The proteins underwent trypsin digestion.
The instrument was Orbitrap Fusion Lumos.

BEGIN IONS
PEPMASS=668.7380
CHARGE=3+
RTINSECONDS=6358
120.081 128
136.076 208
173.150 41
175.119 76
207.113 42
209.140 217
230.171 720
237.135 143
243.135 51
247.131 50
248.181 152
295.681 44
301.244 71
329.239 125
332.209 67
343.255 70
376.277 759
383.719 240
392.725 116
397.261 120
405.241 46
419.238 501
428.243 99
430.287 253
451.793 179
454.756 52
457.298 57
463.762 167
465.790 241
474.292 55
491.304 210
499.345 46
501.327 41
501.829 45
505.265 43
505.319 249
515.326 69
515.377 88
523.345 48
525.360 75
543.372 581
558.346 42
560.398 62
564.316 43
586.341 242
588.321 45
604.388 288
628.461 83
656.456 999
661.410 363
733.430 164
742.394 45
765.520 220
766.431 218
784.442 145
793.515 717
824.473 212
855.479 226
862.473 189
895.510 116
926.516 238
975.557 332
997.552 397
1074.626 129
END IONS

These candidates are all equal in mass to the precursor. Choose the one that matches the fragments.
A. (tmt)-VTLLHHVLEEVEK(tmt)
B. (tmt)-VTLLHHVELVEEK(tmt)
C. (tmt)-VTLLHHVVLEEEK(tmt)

A fits best. Compare the matched b and y ions: 15 for A, 13 for B and 12 for C.

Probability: 99%
Annotated peaks:
m/z 209.140: int(HV-28)
m/z 230.171: cleaved tag
m/z 237.135: int(HV)
m/z 243.135: int(LE)
m/z 301.244: a1
m/z 329.239: b1
m/z 376.277: y1
m/z 397.261: b5^2+
m/z 430.287: b2
m/z 465.790: b6^2+
m/z 505.319: y2
m/z 515.326: b7^2+
m/z 515.377: a3
m/z 525.360: b3-18
m/z 543.372: b3
m/z 604.388: y3
m/z 628.461: a4
m/z 656.456: b4
m/z 733.430: y4
m/z 765.520: a5
m/z 793.515: b5
m/z 862.473: y5
m/z 975.557: y6
m/z 1074.626: y7